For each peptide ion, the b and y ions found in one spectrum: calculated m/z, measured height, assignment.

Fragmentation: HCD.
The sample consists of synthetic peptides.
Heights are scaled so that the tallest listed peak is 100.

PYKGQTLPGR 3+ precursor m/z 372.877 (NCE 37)
165.100 = 11 "y3(2+)"
175.119 = 49 "y1"
195.113 = 2 "b3(2+)"
232.140 = 17 "y2"
261.123 = 7 "b2"
329.193 = 100 "y3"
389.218 = 4 "b3"
428.754 = 3 "y8(2+)"
442.277 = 9 "y4"
446.240 = 3 "b4"
543.325 = 7 "y5"
675.346 = 1 "b6"
728.405 = 18 "y7"

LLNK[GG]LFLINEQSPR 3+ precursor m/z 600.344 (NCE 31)
175.119 = 3 "y1"
227.175 = 16 "b2"
272.172 = 9 "y2"
341.218 = 4 "b3"
359.204 = 18 "y3"
365.678 = 4 "y6(2+)"
422.220 = 3 "y7(2+)"
478.800 = 4 "b7(2+)"
487.262 = 30 "y4"
583.356 = 9 "b4"
616.305 = 30 "y5"
696.440 = 14 "b5"
729.907 = 4 "y11(2+)"
730.348 = 100 "y6"
786.928 = 7 "y12(2+)"
843.432 = 35 "y7"
956.593 = 34 "b7"
1069.677 = 3 "b8"
1103.584 = 14 "y9"
1216.668 = 7 "y10"

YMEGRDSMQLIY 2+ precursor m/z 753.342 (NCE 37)
182.081 = 14 "y1"
295.111 = 10 "b2"
295.165 = 12 "y2"
420.171 = 2 "b7(2+)"
424.154 = 4 "b3"
485.691 = 1 "b8(2+)"
549.721 = 3 "b9(2+)"
606.263 = 1 "b10(2+)"
637.276 = 6 "b5"
752.303 = 10 "b6"
839.335 = 17 "b7"
970.376 = 50 "b8"
1082.530 = 3 "y9"
1098.434 = 100 "b9"
1211.518 = 32 "b10"
1324.602 = 1 "b11"
1342.613 = 2 "y11"

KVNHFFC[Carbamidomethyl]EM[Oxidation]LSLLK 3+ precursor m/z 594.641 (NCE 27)
147.113 = 100 "y1"
187.144 = 1 "y3(2+)"
228.171 = 6 "b2"
240.140 = 9 "b4(2+)"
260.197 = 49 "y2"
313.674 = 46 "b5(2+)"
342.214 = 7 "b3"
360.720 = 11 "y6(2+)"
373.281 = 22 "y3"
387.208 = 89 "b6(2+)"
425.241 = 5 "y7(2+)"
460.313 = 61 "y4"
467.224 = 59 "b7(2+)"
479.272 = 100 "b4"
505.256 = 42 "y8(2+)"
531.745 = 54 "b8(2+)"
573.397 = 57 "y5"
578.791 = 42 "y9(2+)"
605.263 = 61 "b9(2+)"
626.341 = 58 "b5"
652.325 = 24 "y10(2+)"
661.805 = 34 "b10(2+)"
705.321 = 53 "b11(2+)"
720.432 = 59 "y6"
720.854 = 39 "y11(2+)"
761.863 = 40 "b12(2+)"
773.409 = 35 "b6"
777.876 = 47 "y12(2+)"
818.405 = 29 "b13(2+)"
827.410 = 71 "y13(2+)"
849.475 = 74 "y7"
933.440 = 9 "b7"
1009.506 = 94 "y8"
1062.483 = 8 "b8"
1156.574 = 39 "y9"
1303.642 = 7 "y10"
1522.718 = 3 "b12"

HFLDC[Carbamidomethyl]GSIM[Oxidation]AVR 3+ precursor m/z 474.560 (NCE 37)
175.119 = 67 "y1"
274.187 = 20 "y2"
285.135 = 100 "b2"
303.176 = 6 "y5(2+)"
345.224 = 72 "y3"
398.219 = 39 "b3"
409.169 = 6 "b7(2+)"
492.260 = 87 "y4"
513.246 = 69 "b4"
605.344 = 24 "y5"
673.276 = 13 "b5"
692.376 = 7 "y6"
730.298 = 22 "b6"
749.397 = 7 "y7"
817.330 = 19 "b7"

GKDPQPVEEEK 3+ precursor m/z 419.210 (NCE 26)
147.113 = 5 "y1"
186.124 = 10 "b2"
263.635 = 17 "b5(2+)"
276.155 = 11 "y2"
301.151 = 34 "b3"
312.161 = 7 "b6(2+)"
361.695 = 2 "b7(2+)"
365.685 = 57 "y6(2+)"
398.203 = 9 "b4"
405.198 = 7 "y3"
478.240 = 3 "y8(2+)"
526.262 = 27 "b5"
534.241 = 51 "y4"
623.315 = 2 "b6"
633.309 = 20 "y5"
730.362 = 100 "y6"

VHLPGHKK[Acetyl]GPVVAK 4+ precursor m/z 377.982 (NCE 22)
147.113 = 17 "y1"
159.113 = 2 "y3(2+)"
218.150 = 20 "y2"
237.135 = 47 "b2"
257.173 = 7 "y5(2+)"
317.218 = 44 "y3"
321.180 = 2 "b6(2+)"
332.863 = 6 "b9(3+)"
335.878 = 7 "y9(3+)"
350.219 = 15 "b3"
365.214 = 23 "b10(3+)"
370.737 = 2 "y7(2+)"
387.236 = 50 "y11(3+)"
398.237 = 27 "b11(3+)"
416.287 = 11 "y4"
424.931 = 100 "y12(3+)"
431.259 = 10 "b12(3+)"
434.784 = 12 "y8(2+)"
454.938 = 7 "b13(3+)"
470.617 = 92 "y13(3+)"
498.791 = 8 "b9(2+)"
503.314 = 7 "y9(2+)"
504.293 = 3 "b5"
513.340 = 4 "y5"
531.825 = 10 "y10(2+)"
547.317 = 4 "b10(2+)"
570.361 = 3 "y6"
580.351 = 51 "y11(2+)"
596.851 = 14 "b11(2+)"
636.893 = 2 "y12(2+)"
646.385 = 3 "b12(2+)"
740.466 = 2 "y7"

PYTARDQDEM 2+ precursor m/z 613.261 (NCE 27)
150.058 = 13 "y1"
261.123 = 30 "b2"
279.101 = 7 "y2"
362.171 = 8 "b3"
416.701 = 4 "b7(2+)"
474.215 = 23 "b8(2+)"
538.736 = 54 "b9(2+)"
589.309 = 3 "b5"
704.336 = 8 "b6"
793.315 = 5 "y6"
832.395 = 5 "b7"
864.352 = 21 "y7"
947.422 = 21 "b8"
965.399 = 100 "y8"
1076.464 = 19 "b9"
1128.463 = 44 "y9"

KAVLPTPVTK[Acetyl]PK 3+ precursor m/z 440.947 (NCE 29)
147.113 = 2 "y1"
200.139 = 1 "b2"
244.166 = 36 "y2"
255.176 = 6 "b5(2+)"
299.208 = 7 "b3"
305.700 = 1 "b6(2+)"
356.224 = 61 "y6(2+)"
412.292 = 100 "b4"
414.271 = 13 "y3"
509.345 = 10 "b5"
515.319 = 71 "y4"
587.863 = 2 "b11(2+)"
610.392 = 24 "b6"
614.387 = 40 "y5"
711.440 = 90 "y6"
812.488 = 1 "y7"

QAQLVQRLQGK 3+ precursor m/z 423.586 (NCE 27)
147.113 = 6 "y1"
200.103 = 9 "b2"
204.134 = 13 "y2"
301.193 = 8 "y5(2+)"
332.193 = 2 "y3"
365.222 = 47 "y6(2+)"
414.756 = 100 "y7(2+)"
445.277 = 4 "y4"
471.298 = 71 "y8(2+)"
535.327 = 27 "y9(2+)"
561.823 = 14 "b10(2+)"
570.846 = 16 "y10(2+)"
601.378 = 5 "y5"
729.437 = 16 "y6"
828.505 = 9 "y7"
937.558 = 1 "b8"
941.589 = 5 "y8"

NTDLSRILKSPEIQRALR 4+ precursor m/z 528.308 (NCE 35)
175.119 = 4 "y1"
216.098 = 10 "b2"
328.198 = 5 "y8(3+)"
331.125 = 1 "b3"
344.175 = 1 "b6(2+)"
357.209 = 1 "y9(3+)"
378.746 = 9 "y6(2+)"
399.907 = 2 "y10(3+)"
443.267 = 2 "y7(2+)"
491.793 = 22 "y8(2+)"
527.330 = 2 "y13(3+)"
535.309 = 30 "y9(2+)"
556.341 = 20 "y14(3+)"
594.035 = 41 "y15(3+)"
599.357 = 21 "y10(2+)"
632.378 = 100 "y16(3+)"
655.899 = 5 "y11(2+)"
666.060 = 36 "y17(3+)"
712.441 = 2 "y12(2+)"

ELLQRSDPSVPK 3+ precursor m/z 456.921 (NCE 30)
147.113 = 8 "y1"
243.134 = 5 "b2"
244.166 = 100 "y2"
264.163 = 22 "y5(2+)"
343.234 = 6 "y3"
430.266 = 7 "y4"
443.243 = 16 "y8(2+)"
507.272 = 34 "y9(2+)"
527.319 = 50 "y5"
563.814 = 31 "y10(2+)"
620.356 = 2 "y11(2+)"
842.437 = 1 "b7"